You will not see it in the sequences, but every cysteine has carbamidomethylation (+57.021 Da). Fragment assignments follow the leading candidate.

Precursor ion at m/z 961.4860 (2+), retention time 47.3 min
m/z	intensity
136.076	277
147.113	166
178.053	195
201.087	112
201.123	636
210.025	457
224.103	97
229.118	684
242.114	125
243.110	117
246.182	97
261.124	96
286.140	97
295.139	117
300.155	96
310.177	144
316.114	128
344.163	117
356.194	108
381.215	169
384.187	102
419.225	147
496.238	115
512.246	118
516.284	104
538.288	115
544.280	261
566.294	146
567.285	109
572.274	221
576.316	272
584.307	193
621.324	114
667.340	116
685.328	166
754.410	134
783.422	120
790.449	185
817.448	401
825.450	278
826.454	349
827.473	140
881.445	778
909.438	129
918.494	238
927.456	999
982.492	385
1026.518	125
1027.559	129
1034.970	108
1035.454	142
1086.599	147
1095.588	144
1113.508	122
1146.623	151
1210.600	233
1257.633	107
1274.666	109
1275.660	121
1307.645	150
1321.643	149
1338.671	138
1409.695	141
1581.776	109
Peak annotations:
m/z 147.113: y1
m/z 310.177: y2
m/z 538.288: y4
m/z 685.328: y5
m/z 881.445: y7
m/z 982.492: y8
m/z 1095.588: y9
m/z 1210.600: y10
m/z 1338.671: y11
m/z 1409.695: y12
m/z 229.118: b2
m/z 584.307: b6
m/z 621.324: y5-CH4SO
m/z 817.448: y7-CH4SO
m/z 918.494: y8-CH4SO
m/z 1274.666: y11-CH4SO
m/z 1321.643: y11-NH3
m/z 381.215: b4-H2O
m/z 496.238: b5-NH3
m/z 566.294: b6-H2O
m/z 567.285: b6-NH3
m/z 201.123: a2
m/z 243.110: int GNA
m/z 344.163: int PVM[Oxidation]
m/z 356.194: int IGNA
m/z 572.274: int PVM[Oxidation]LD
m/z 136.076: Y immonium
m/z 1275.660: y11-CH4SO iso1
Possible identities:
#1 DLIGNAQDITPVM[Oxidation]LDYK (confidence 99%)
Modified residues: oxidation on M13
Chemical formula: C84H136N20O29S
Calculated monoisotopic mass: 1920.9503 Da
Precursor mass error: +3.7 ppm
Matched intensity: 50%
Observed mass: 1920.957 Da

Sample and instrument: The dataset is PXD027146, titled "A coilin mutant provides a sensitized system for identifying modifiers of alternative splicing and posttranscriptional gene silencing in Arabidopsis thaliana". Sample organism: Arabidopsis thaliana. Sample conditions: strain: Col-0; material: seedlings; time: 2 weeks old. The digest was prepared with trypsin. Fragment spectra were generated by HCD and measured on Q Exactive.